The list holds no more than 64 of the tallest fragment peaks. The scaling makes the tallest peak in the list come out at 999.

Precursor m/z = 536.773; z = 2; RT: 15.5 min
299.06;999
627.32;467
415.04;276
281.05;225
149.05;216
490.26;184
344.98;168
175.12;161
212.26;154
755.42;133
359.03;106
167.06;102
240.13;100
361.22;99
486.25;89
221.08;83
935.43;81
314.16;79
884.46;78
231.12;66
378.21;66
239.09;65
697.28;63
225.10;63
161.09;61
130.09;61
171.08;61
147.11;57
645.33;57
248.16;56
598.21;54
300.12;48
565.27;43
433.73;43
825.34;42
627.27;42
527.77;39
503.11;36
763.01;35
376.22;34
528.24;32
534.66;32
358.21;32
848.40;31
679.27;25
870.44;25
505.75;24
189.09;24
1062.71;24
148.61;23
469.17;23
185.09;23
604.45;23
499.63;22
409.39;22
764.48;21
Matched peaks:
175.12 y1 +R
361.22 y3 +SV
490.26 y4 +E
627.32 y5 +H
314.16 y5++
755.42 y6 +K
378.21 y6++
884.46 y7 +E
486.25 y8++ +S
189.09 b2 +TS
433.73 y7-H2O++
171.08 b2-H2O
300.12 b3-H2O
565.27 b5-H2O
161.09 a2
527.77 parent-H2O++
Sequences that fit:
- TSEKHESVR (99%)
PTMs: none | Formula: C43H73N15O17 | Theoretical neutral mass: 1071.5309 Da | Explained intensity: 32% | Cleavages seen: 7 of 8 | Species: Mus musculus | Precursor neutral mass: 1071.531 Da | Residues whose order the peaks leave open: S7-V8
Probably co-isolated: HSDEEVQTK [z=2] - y1 147.11, b2 225.10, y2 248.16, y3 376.22, b4 469.17, b5 598.21, b6 697.28, b7 825.34, y7 848.40, y8 935.43

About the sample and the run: Organism(s): Mus musculus. Experimental condition: strain: AML12; material: hepatocyte cell line cells; genotype: doxycycline-inducible Uhrf2-BioID; treatment: doxycycline + MG-132; dose: doxycycline 10 ug/ml, MG-132 5 uM; medium: DMEM, 10% FBS, 1% penicillin/streptomycin, 50 uM biotin; extract: streptavidin pull-down of biotinylated proteins. Digest: trypsin. Instrument | Q Exactive HF.